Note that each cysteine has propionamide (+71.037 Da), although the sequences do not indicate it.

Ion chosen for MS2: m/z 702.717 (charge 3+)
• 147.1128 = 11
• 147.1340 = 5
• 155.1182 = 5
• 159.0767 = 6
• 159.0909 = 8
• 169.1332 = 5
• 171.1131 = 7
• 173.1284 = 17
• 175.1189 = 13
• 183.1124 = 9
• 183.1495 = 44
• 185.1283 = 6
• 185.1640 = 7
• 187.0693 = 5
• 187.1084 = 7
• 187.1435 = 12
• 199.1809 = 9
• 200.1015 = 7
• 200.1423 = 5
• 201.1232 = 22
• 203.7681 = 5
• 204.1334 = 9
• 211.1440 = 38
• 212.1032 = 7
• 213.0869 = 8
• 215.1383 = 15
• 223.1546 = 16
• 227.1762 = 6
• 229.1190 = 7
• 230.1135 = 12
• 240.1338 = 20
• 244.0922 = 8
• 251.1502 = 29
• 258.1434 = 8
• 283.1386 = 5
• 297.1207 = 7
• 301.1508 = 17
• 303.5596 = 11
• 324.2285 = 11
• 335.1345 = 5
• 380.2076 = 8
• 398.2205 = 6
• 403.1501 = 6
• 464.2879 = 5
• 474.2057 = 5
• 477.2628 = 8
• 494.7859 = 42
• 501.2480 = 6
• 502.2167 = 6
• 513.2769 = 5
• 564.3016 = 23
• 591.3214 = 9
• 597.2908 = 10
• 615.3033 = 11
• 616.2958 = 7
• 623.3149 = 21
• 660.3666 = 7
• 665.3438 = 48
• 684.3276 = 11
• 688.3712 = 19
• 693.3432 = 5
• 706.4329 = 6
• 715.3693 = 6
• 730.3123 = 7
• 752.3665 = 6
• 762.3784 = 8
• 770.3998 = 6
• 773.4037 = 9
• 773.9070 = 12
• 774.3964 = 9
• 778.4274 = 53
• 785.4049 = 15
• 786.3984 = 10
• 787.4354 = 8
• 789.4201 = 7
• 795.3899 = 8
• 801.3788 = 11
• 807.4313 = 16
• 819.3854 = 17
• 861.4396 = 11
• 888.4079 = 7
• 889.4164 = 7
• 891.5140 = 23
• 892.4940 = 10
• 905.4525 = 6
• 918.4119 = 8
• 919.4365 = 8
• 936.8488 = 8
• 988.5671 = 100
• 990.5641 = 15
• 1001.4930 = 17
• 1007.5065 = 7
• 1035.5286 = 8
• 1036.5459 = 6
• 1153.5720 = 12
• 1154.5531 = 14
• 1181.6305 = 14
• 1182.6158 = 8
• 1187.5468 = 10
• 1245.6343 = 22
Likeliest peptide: LTGEDVFGISVPLITSTTGAK
Conf.: very strong
Not ruled out: nothing close
Formula: C94H156N22O32
Calculated mass: 2105.1256 Da
Explained intensity: 37%
Backbone bonds with an ion: 10 of 20
Protein: Tyrosine--tRNA ligase (YARS2, F6RX18)
Residues: 262-282
Organism: Bos taurus
Neutral mass: 2105.129 Da
Residues the ladder does not order: L1-T2, G3-V6, F7-G8, I9-V11, T17-A20
Identified fragments:
147.1128	y1
187.1435	a2
201.1232	y2-17
212.1032	internal TGA-18
215.1383	b2
230.1135	internal TGA
258.1434	y3-17
324.2285	internal PLI
477.2628	y5
494.7859	y10^2
564.3016	y6
597.2908	b6-18
615.3033	b6
665.3438	y7
778.4274	y8
787.4354	y16-17^2
801.3788	b8-18
819.3854	b8
891.5140	y9
988.5671	y10
1001.4930	b10-18

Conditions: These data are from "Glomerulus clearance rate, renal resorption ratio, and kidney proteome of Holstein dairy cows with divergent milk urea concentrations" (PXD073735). The biological material was derived from Bos taurus. The sample: strain: German Holstein; material: kidney cortex and medulla; medium: total mixed ration, 15% crude protein. Digested with trypsin. The peptides were measured on Q Exactive HF.